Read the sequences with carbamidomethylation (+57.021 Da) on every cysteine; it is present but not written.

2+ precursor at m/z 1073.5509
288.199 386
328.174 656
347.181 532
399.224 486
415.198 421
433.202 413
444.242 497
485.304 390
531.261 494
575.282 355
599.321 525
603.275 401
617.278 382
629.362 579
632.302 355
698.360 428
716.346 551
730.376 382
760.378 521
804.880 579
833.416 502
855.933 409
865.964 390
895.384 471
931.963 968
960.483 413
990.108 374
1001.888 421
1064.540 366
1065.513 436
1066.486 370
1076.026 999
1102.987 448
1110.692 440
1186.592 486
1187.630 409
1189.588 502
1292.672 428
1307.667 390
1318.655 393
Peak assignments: 698.360: b7-H2O+, 760.378: y7+, 960.483: b9+, 1064.540: precursor-H2O++, 1186.592: y12+
Best match: MGIDISVLMGANIANEVAAEK
Certainty: low

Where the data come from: The sample material stems from Homo sapiens. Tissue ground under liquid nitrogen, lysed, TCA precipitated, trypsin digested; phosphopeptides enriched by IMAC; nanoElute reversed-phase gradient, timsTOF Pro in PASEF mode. Recorded for this sample: material: esophagogastric junction tissue. Proteolytic enzyme: trypsin.